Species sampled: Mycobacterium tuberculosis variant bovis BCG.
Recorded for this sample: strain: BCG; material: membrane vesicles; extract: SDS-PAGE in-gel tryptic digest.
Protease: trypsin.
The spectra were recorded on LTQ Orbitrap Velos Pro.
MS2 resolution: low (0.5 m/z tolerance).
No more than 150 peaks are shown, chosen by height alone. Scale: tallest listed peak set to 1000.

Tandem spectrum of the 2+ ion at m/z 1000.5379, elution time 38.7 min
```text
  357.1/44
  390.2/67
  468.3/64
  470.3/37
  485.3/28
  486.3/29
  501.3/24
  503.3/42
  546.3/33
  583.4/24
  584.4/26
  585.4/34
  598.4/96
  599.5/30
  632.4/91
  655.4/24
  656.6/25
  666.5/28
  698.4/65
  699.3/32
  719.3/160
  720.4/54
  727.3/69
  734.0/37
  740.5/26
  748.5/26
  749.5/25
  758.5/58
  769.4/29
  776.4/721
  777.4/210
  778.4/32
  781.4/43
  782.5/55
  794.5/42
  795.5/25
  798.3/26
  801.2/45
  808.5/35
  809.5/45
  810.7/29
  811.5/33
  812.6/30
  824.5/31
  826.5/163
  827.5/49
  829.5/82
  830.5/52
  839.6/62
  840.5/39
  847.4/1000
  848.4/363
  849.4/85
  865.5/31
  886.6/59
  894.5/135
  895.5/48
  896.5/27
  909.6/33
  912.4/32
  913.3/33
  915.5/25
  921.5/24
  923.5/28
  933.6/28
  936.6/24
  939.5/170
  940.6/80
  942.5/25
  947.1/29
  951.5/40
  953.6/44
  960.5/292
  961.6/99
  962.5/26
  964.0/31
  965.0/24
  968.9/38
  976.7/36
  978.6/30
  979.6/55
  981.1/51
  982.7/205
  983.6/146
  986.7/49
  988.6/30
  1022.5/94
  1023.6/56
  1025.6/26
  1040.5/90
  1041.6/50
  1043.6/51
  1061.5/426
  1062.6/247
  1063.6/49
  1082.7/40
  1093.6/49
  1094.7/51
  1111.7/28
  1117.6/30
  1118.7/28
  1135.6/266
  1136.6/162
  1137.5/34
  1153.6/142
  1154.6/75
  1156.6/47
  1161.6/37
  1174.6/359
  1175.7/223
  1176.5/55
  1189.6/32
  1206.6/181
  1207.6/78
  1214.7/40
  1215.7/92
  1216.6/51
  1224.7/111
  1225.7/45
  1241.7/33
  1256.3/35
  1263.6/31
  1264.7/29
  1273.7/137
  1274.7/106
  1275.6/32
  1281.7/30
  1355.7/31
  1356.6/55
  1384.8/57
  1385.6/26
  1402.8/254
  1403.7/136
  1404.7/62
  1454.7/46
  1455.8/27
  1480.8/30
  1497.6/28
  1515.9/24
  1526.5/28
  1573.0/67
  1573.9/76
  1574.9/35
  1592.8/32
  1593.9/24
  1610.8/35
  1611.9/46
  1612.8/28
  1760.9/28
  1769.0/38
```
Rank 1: LQDAGIEVLTIAGSELGTGR (0.99)
Modified residues: none
Formula: C85H146N24O31
Explained intensity: 62%
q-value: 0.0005
Protein match: Arginine deiminase (arcA, P9WQ05)
Precursor neutral mass: 1999.061 Da
Residues the ladder does not order: L1-D3, A4-G5, G17-T18, G19-R20
Matched peaks:
b3	357.1
y4	390.2
y5-NH3	486.3
y5	503.3
b6	598.4
b6 iso1	599.5
y6	632.4
y7	719.3
y7 iso1	720.4
b7	727.3
y8	776.4
y8 iso1	777.4
b8-H2O	808.5
b8-NH3	809.5
b8	826.5
b8 iso1	827.5
y9	847.4
y9 iso1	848.4
b9-H2O	921.5
b9	939.5
b9 iso1	940.6
y10-H2O	942.5
y10	960.5
y10 iso1	961.6
b10-H2O	1022.5
b10	1040.5
b10 iso1	1041.6
y11-H2O	1043.6
y11	1061.5
y11 iso1	1062.6
b11-H2O	1135.6
b11	1153.6
b11 iso1	1154.6
y12	1174.6
y12 iso1	1175.7
b12-H2O	1206.6
b12	1224.7
b12 iso1	1225.7
b13-H2O	1263.6
y13	1273.7
y13 iso1	1274.7
b13	1281.7
y14-H2O	1384.8
y14	1402.8
y14 iso1	1403.7
b15-NH3	1480.8
y15	1515.9
b16-H2O	1592.8
b16	1610.8
b18	1769.0